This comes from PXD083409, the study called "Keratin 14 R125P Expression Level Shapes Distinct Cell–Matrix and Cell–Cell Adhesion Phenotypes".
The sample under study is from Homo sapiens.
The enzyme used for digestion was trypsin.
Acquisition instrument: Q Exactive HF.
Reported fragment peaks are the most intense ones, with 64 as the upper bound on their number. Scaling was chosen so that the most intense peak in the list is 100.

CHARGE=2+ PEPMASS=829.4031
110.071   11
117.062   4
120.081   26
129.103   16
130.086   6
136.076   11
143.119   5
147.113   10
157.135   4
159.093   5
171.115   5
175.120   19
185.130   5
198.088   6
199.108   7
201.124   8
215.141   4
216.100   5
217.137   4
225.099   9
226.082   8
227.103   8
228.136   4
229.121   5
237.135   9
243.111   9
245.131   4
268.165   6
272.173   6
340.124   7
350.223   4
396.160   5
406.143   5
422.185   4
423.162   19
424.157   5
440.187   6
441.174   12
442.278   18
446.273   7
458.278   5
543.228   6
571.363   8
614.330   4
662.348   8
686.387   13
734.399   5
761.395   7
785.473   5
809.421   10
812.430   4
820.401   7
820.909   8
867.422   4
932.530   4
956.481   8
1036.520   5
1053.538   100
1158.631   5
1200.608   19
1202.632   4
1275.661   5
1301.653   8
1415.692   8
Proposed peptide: QNNTFPFFSEGITR 99%
Chemical formula: C75H108N20O23
Theoretical neutral mass: 1656.7896 Da
Backbone bonds with an ion: 9 of 13
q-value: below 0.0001
Source protein: TBC1 domain family member 2A (TBC1D2, Q9BYX2)
Position in protein: 287-300
Taxon: Homo sapiens
Stretches of unproven order: Q1-N2, S9-E10, G11-T13
Matched peaks: 120.08 Imm-F, 143.12 internal GI-CO, 171.12 internal GI, 175.12 y1, 198.09 internal NT-H2O, 215.14 internal IT, 216.10 internal NT, 225.10 b2-H2O, 226.08 b2-NH3, 243.11 b2, 245.13 internal FP, 340.12 b3-NH3, 440.19 b4-H2O, 441.17 b4-NH3, 446.27 y4, 662.35 y6, 809.42 y7, 820.40 p-H2O++, 820.91 p-H2O++ M+1, 956.48 y8, 1036.52 y9-NH3, 1053.54 y9, 1200.61 y10, 1301.65 y11, 1415.69 y12